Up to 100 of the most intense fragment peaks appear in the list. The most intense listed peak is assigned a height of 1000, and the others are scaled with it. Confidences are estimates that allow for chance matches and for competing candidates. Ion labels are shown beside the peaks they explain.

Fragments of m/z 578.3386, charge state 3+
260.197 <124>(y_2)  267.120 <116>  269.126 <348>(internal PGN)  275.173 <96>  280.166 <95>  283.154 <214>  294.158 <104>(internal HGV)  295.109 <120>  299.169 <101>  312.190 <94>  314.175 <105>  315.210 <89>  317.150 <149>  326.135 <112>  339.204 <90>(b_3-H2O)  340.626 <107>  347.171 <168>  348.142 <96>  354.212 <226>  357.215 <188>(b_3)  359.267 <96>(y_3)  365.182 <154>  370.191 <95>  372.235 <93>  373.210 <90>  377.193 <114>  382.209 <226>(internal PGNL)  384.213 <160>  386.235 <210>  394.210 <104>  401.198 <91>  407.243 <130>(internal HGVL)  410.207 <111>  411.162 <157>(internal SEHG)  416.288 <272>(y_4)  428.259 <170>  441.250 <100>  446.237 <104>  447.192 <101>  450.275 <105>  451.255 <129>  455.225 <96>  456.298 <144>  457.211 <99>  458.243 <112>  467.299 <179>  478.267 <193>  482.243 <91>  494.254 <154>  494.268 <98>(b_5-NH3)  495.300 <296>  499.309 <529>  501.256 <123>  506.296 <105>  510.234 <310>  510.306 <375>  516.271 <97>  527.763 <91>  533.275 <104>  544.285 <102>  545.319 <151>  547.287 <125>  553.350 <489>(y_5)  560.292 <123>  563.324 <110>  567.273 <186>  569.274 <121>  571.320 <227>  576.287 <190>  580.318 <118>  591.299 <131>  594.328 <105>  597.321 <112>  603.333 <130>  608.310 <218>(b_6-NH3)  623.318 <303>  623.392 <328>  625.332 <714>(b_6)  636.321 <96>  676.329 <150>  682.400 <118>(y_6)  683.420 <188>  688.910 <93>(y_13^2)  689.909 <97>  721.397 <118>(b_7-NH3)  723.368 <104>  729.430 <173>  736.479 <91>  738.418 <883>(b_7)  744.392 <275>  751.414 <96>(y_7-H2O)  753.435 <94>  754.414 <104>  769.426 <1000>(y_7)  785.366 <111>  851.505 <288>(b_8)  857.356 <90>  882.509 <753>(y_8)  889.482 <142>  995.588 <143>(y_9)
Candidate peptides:
#1 DLKPGNLLISEHGVLK (confidence 0.99)
Modifications: none | Calculated mass: 1731.9883 Da | Precursor mass error: +3.3 ppm | Measured neutral mass: 1731.994 Da | Order not fixed by the main ion series: D1-K3, P4-N6, L15-K16

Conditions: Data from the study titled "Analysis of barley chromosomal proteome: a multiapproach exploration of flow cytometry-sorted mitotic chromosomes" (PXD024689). This sample is of Hordeum vulgare origin. Conditions of this sample: strain: Morex. The enzyme used for digestion was trypsin. The measurements were made on maXis.